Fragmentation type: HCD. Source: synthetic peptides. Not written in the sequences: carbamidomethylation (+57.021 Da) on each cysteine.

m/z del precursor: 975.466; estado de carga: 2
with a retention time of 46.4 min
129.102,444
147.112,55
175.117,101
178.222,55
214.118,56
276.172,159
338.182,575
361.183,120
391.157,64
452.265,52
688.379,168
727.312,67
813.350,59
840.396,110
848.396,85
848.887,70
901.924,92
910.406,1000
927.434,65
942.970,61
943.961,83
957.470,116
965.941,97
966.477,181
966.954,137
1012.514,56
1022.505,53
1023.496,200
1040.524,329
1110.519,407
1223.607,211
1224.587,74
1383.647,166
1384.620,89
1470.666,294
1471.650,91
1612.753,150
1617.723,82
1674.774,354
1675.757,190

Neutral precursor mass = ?
In daltons, 1948.917, from (m/z − 1.00728) × 2.

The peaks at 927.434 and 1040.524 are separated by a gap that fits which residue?
The residue mass of leucine or isoleucine (L/I) is 113.084, which matches the gap of 113.090.

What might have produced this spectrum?
FKGFSCLSLPSSWDYR (confident)

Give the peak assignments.
175.12 y1
276.17 b2
338.18 y2
727.31 b6
813.35 y6
840.40 b7
901.92 y15++
910.41 y7
927.43 b8
966.48 p-H2O++
966.95 p-NH3++
1022.51 b9-H2O
1023.50 y8
1040.52 b9
1110.52 y9
1223.61 y10
1224.59 b11
1383.65 y11
1470.67 y12
1612.75 b14
1617.72 y13
1674.77 y14

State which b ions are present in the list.
b2, b6, b7, b8, b9, b11 and b14.

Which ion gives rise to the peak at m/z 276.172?
m/z 276.172, ion b2, the first 2 residues (FK), charge 1+.